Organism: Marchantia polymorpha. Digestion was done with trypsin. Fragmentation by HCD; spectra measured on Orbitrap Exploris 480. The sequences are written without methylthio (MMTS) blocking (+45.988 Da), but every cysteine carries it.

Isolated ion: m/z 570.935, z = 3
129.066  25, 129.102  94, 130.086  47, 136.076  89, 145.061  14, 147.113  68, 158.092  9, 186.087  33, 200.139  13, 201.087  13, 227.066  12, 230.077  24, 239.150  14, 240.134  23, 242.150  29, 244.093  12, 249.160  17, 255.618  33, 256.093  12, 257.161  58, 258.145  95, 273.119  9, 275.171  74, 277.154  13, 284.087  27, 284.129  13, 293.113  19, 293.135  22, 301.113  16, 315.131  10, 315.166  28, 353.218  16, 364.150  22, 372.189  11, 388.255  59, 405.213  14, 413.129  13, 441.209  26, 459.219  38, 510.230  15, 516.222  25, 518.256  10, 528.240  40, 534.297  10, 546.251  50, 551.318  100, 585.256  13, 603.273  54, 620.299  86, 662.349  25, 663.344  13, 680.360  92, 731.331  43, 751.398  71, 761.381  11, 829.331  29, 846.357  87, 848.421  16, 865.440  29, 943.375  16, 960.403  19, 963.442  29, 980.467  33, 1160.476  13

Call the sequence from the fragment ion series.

The neutral mass is 1709.783 Da for the 3+ precursor at m/z 570.935.

Stepping through the y ions from the C-terminus, beginning from water plus a proton (19.018):
y1 147.113: +128.095 = K
y2 275.171: +128.058 = Q
y3 388.255: +113.084 = L/I
y4 551.318: +163.063 = Y
y5 680.360: +129.042 = E
y6 751.398: +71.038 = A
y7 865.440: +114.042 = N
y8 980.467: +115.027 = D
Last y ion to whole peptide (MH+): 730.32 = a stretch that the mass alone does not identify

Stepping through the b ions from the N-terminus, beginning from a proton (1.007):
b2 200.139: +199.132 = maybe A + K; order not shown
b3 315.166: +115.027 = D
b4 372.189: +57.023 = G
b5 459.219: +87.030 = S
b6 546.251: +87.032 = S
b7 603.273: +57.022 = G
b8 731.331: +128.058 = Q
b9 846.357: +115.026 = D
b10 960.403: +114.046 = N
b12 1160.476: +200.073 = maybe A + E; order not shown

The steps fix [199.132 Da]DGSSGQDNAEYLQK, where a mass stands for residues that they leave open. L stands for leucine or isoleucine, which have the same mass.

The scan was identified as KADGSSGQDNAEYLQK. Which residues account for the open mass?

199.132: KA, 199.132 by calculation
The whole peptide comes to 1709.786 Da, against 1709.783 measured.

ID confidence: 99%
Fragment matches:
129.10,y1-H2O
130.09,y1-NH3
136.08,immonium Y
145.06,internal-GS
147.11,y1
158.09,internal-GQ-CO
186.09,internal-GQ
200.14,b2
201.09,internal-AE
230.08,internal-DN
242.15,internal-LQ
244.09,internal-QD
249.16,internal-YL-CO
257.16,y2-H2O
258.15,y2-NH3
273.12,internal-SGQ
275.17,y2
277.15,internal-YL
293.11,internal-EY
293.14,b7-H2O(2+)
301.11,internal-GQD
315.13,internal-NAE
315.17,b3
364.15,internal-AEY
372.19,b4
388.26,y3
405.21,internal-YLQ
441.21,b5-H2O
459.22,b5
516.22,b11(2+)
518.26,a6
528.24,b6-H2O
534.30,y4-NH3
546.25,b6
551.32,y4
585.26,b7-H2O
603.27,b7
662.35,y5-H2O
680.36,y5
731.33,b8
751.40,y6
829.33,b9-NH3
846.36,b9
848.42,y7-NH3
865.44,y7
943.38,b10-NH3
960.40,b10
963.44,y8-NH3
980.47,y8
1160.48,b12